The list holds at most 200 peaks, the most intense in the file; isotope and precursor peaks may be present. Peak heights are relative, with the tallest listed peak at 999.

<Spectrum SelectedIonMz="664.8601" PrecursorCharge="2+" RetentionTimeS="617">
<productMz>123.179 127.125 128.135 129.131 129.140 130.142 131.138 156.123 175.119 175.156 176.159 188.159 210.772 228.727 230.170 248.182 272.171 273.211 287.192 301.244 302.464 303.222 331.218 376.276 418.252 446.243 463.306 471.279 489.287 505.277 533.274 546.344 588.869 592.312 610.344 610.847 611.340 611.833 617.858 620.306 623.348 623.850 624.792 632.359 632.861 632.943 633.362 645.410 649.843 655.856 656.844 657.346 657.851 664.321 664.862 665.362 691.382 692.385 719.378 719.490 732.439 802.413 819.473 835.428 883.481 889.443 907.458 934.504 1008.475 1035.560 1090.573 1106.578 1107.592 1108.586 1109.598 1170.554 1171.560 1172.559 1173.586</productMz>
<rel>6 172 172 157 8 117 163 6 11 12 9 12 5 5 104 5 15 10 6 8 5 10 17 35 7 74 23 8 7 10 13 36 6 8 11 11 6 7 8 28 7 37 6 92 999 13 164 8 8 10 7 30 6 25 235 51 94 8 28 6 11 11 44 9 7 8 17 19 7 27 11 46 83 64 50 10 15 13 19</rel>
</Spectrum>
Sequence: [TMT6plex]-TDSSVM[Oxidation]SK[TMT6plex] - 90%
Modifications: a TMT 6/10/11-plex tag on the N-terminus, oxidation on M6 and a TMT 6/10/11-plex tag on K8 | Elemental formula: C49[13C]8H99N11[15N]2O20S | Calculated monoisotopic mass: 1327.7059 Da | Precursor error: -0.2 ppm | Share of listed intensity explained: 79% | Cleavages seen: 7 of 7 | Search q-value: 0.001 | Measured neutral mass: 1327.706 Da | Residues the ladder does not order: none
Peak identities: 376.276: y1 | 463.306: y2 | 610.344: y3 | 883.481: y6 | 331.218: b1 | 446.243: b2 | 533.274: b3 | 620.306: b4 | 719.378: b5 | 546.344: y3-CH4SO | 645.410: y4-CH4SO | 732.439: y5-CH4SO | 819.473: y6-CH4SO | 934.504: y7-CH4SO | 802.413: b6-CH4SO | 889.443: b7-CH4SO | 303.222: a1 | 418.252: a2 | 505.277: a3 | 592.312: a4 | 691.382: a5 | 632.861: precursor-CH4SO++ | 655.856: precursor-H2O++ | 664.862: precursor++ | 230.170: whole tag | 127.125: reporter ion | 128.135: reporter ion | 129.131: reporter ion | 129.140: reporter ion | 130.142: reporter ion | 131.138: reporter ion | 633.362: precursor-CH4SO++ 13C | 665.362: precursor++ 13C | 692.385: a5 13C

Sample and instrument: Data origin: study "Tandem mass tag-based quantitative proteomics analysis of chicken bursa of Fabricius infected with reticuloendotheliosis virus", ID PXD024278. Biological source: Gallus gallus. Experimental condition: strain: specific-pathogen-free chicken; material: bursa of Fabricius; fraction: 8. Proteolytic enzyme: trypsin. Instrument: Q Exactive Plus, HCD.